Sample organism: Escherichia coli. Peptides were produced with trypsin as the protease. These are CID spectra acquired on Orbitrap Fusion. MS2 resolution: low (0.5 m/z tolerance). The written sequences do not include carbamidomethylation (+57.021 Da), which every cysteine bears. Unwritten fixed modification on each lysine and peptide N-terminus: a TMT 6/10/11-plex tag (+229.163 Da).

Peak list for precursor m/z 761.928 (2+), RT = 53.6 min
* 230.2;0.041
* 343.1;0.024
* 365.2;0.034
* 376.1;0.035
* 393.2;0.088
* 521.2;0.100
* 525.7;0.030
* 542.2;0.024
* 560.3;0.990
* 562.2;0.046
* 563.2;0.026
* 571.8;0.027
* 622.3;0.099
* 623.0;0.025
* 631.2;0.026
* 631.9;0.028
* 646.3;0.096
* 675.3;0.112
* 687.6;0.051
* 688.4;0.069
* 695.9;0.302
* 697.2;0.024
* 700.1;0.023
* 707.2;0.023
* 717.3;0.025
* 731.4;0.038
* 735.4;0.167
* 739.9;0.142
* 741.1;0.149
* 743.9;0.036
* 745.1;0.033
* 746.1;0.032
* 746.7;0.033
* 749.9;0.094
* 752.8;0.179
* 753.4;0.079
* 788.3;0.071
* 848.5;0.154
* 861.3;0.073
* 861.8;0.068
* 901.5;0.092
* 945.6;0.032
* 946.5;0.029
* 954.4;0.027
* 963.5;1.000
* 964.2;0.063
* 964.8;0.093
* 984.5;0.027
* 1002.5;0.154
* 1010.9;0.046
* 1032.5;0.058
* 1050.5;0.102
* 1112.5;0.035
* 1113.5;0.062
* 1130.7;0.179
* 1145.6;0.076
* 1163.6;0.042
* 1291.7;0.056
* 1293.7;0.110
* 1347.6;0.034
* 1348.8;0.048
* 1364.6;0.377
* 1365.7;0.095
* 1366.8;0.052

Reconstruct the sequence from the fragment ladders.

Taking the precursor at m/z 761.928 with its charge of 2+, we get a neutral mass of 1521.841 Da.

y ions read from the C-terminal end; the starting point is water plus a proton (19.018):
y ion 560.3: +541.3 = a gap, not read here
y ion 675.3: +115.0 = D
y ion 901.5: +226.2 = a gap consistent with E + P, or L/I + L/I
y ion 1002.5: +101.0 = T
y ion 1130.7: +128.2 = Q
From the final y ion to the whole peptide (MH+): 392.1 = Y with the terminal +229.16

b ladder, read from the N-terminal end, beginning with a proton (1.007):
b1 393.2: +392.2 = Y with the terminal +229.16
b2 521.2: +128.0 = Q
b3 622.3: +101.1 = T
b4 735.4: +113.1 = L/I
b5 848.5: +113.1 = L/I
b6 963.5: +115.0 = D
b7 1050.5: +87.0 = S
b8 1163.6: +113.1 = L/I
b9 1291.7: +128.1 = Q
b10 1348.8: +57.1 = G
Taking water and the last b ion from MH+ leaves 156.0 = R

Assigned peptide YQTLLDSIQGR, theoretical mass 1521.835 Da. Telling L from I takes more than these masses.

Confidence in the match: very high, 99%
Labelled peaks:
- y3-NH3, 343.1
- a1, 365.2
- b1, 393.2
- b2, 521.2
- y5-H2O, 542.2
- y5, 560.3
- b3, 622.3
- y6, 675.3
- b4-H2O, 717.3
- b4, 735.4
- p-H2O^2+, 752.8
- b5, 848.5
- y8, 901.5
- b6-H2O, 945.6
- b6, 963.5
- y9-H2O, 984.5
- y9, 1002.5
- b7-H2O, 1032.5
- b7, 1050.5
- y10-H2O, 1112.5
- y10-NH3, 1113.5
- y10, 1130.7
- b8-H2O, 1145.6
- b8, 1163.6
- b9, 1291.7
- b10, 1348.8